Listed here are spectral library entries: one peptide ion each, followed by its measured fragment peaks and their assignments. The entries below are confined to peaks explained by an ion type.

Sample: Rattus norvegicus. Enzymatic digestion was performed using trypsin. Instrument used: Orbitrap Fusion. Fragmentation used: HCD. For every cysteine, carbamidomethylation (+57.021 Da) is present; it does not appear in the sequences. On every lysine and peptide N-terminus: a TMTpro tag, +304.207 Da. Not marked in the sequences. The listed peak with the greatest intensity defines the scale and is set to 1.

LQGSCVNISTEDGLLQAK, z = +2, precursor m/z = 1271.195
-----
305.215 0.45 intact tag
390.304 0.31 a1
418.299 0.78 b1
451.320 1.00 y1
505.331 0.15 y2-NH3
522.357 0.62 y2
546.358 0.40 b2
603.379 0.13 b3
633.390 0.12 y3-NH3
650.416 0.41 y3
690.411 0.17 b4
763.500 0.33 y4
822.447 0.22 a5
850.442 0.29 b5
921.516 0.15 a6
933.606 0.35 y6
949.509 0.23 b6
1048.630 0.13 y7
1063.552 0.52 b7
1176.636 0.23 b8
1365.755 0.21 y10
-----
Conf.: confident, 99%

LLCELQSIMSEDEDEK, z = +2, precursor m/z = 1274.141
-----
305.215 0.41 intact tag
390.304 0.33 a1
403.165 0.10 int LCE
418.298 1.00 b1
451.320 0.46 y1
531.383 0.29 b2
580.362 0.32 y2
663.417 0.09 a3
691.413 0.10 b3
820.455 0.35 b4
824.432 0.14 y4
933.539 0.21 b5
1061.599 0.11 b6
1155.531 0.16 y7
-----
Conf.: confident, 99%

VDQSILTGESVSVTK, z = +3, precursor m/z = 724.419
-----
159.076 0.10 int TG
215.139 0.10 int LT
288.119 0.09 int TGE
305.214 0.20 intact tag
404.283 0.14 b1
451.320 0.71 y1
519.310 0.21 b2
552.368 1.00 y2
647.368 0.18 b3
651.435 0.22 y3
716.389 0.39 b4-H2O
734.400 0.60 b4
738.468 0.54 y4
819.488 0.10 a5
829.473 0.19 b5-H2O
837.536 0.07 y5
847.484 0.67 b5
960.568 0.41 b6
1061.617 0.08 b7
-----
Conf.: confident, 99%

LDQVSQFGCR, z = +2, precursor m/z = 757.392
-----
158.093 0.31 y1-NH3
175.119 0.88 y1
305.215 0.73 intact tag
318.123 0.31 y2-NH3
375.145 0.33 y3-NH3
390.304 0.31 a1
392.172 0.25 y3
418.299 0.53 b1
522.213 0.31 y4-NH3
533.326 0.64 b2
539.240 0.26 y4
661.384 0.46 b3
754.331 0.32 y6
760.452 0.31 b4
981.457 1.00 y8
-----
Conf.: confident, 99%

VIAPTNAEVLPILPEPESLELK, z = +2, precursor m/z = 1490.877
-----
183.149 0.09 int LP-CO
211.144 0.08 int LP
227.102 0.10 int PE
305.214 0.26 intact tag
313.150 0.07 int PTN
314.134 0.06 int PES
324.228 0.08 int LPI
376.288 0.38 a1
384.188 0.08 int APTN
404.283 1.00 b1
451.320 0.42 y1
453.198 0.05 int PEPE
489.372 0.08 a2
513.230 0.13 int PTNAE
517.367 0.79 b2
560.409 0.07 a3
564.404 0.24 y2
588.404 0.92 b3
612.299 0.08 int PTNAEV
693.446 0.16 y3
786.504 0.05 b5
806.530 0.05 y4
893.562 0.09 y5
900.547 0.09 b6
971.584 0.07 b7
1100.626 0.17 b8
1101.630 0.18 b8+i
1119.657 0.21 y7
1120.660 0.22 y7+i
1199.695 0.13 b9
1200.698 0.17 b9+i
1312.778 0.08 b10
1345.753 0.14 y9
1346.755 0.20 y9+i
-----
Conf.: confident, 99%

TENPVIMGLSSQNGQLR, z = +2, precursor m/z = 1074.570
-----
175.119 0.29 y1
197.128 0.07 int PV
305.214 0.33 intact tag
378.268 0.09 a1
406.262 0.47 b1
473.283 0.11 y4
507.310 0.21 a2
535.305 0.53 b2
621.353 0.23 a3
649.348 1.00 b3
746.400 0.24 b4
802.418 0.07 y7
817.474 0.24 a5
845.469 0.47 b5
889.448 0.22 y8
930.556 0.10 a6
958.552 0.36 b6
1002.533 0.13 y9
1059.554 0.33 y10
1066.062 0.23 parent-NH3^2
1146.613 0.11 b8
1190.594 0.60 y11
1303.677 0.37 y12
1499.799 0.54 y14
1613.845 0.14 y15
1742.883 0.10 y16
-----
Conf.: confident, 99%